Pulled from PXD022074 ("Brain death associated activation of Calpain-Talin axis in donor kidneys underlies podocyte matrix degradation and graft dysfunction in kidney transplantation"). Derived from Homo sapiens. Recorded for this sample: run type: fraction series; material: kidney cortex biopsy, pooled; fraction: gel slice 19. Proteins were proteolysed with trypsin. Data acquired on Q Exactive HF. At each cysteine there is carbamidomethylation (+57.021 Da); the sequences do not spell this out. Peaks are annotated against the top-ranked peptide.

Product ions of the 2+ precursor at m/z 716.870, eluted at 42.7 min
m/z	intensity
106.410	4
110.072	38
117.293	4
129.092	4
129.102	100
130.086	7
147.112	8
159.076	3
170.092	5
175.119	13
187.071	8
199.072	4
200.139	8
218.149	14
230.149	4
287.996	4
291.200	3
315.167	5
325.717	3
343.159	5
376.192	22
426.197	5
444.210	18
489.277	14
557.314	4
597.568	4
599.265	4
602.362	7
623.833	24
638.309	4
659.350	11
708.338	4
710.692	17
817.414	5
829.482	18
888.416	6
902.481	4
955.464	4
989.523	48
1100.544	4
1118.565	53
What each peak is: a2 at 159.076, y1 at 175.119, b2 at 187.071, internal-AK at 200.139, b3 at 315.167, y3 at 376.192, b4-H2O at 426.197, b4 at 444.210, y4 at 489.277, y5 at 602.362, y10²⁺ at 623.833, y11²⁺ at 659.350, y7 at 829.482, y8 at 989.523, y9-H2O at 1100.544, y9 at 1118.565
Proposed peptides: {"DAKECLNLLSNR": "90%"}
Matched intensity: 50% | Bond coverage: 9 of 11 | From protein: Metaxin-3 (MTX3, Q5HYI7) | Protein positions: 172-183